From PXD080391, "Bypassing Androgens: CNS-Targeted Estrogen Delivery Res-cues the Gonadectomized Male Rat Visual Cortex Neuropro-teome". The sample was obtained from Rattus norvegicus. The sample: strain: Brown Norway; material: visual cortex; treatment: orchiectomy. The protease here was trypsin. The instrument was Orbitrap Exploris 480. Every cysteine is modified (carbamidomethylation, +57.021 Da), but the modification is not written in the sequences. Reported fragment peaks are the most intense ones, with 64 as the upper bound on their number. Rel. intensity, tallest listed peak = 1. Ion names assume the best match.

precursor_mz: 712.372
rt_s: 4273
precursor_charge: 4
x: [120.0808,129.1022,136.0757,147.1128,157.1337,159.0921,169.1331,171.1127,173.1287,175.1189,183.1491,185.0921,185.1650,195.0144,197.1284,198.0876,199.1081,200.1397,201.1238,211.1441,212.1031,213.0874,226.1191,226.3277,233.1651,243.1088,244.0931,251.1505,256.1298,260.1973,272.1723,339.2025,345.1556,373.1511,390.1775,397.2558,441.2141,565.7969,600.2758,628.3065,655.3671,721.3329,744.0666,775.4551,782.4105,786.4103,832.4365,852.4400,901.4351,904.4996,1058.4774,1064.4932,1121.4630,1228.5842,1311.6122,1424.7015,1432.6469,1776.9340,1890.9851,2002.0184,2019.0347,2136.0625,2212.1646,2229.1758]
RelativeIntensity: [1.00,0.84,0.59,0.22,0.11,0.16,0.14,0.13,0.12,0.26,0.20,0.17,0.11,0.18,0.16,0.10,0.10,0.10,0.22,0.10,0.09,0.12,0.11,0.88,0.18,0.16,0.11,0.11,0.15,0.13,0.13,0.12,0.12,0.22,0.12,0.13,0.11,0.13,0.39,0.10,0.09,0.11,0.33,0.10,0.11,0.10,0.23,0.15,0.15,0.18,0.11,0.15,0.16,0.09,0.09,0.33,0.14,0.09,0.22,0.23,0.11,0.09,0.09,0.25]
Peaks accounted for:
147.1128  y1
260.1973  y2
397.2558  y3
775.4551  y6
904.4996  y7
832.4365  y13++
1776.9340  y14
1890.9851  y15
2019.0347  y16
2229.1758  y18
243.1088  b2
390.1775  b3
129.1022  y1-H2O
2002.0184  y16-NH3
2212.1646  y18-NH3
373.1511  b3-NH3
600.2758  b5-H2O
339.2025  internal PLQ
120.0808  imm. F
Top candidate: QNFIDPLQNLCDKDLKEIQHHLK
Match confidence: confident
Molecular formula: C125H200N36O38S | Bonds covered: 12 of 22 | From protein: Endophilin-A2 (Sh3gl1, O35964) | Position in protein: 137-159 | Taxon: Rattus norvegicus | Precursor neutral mass: 2845.459 Da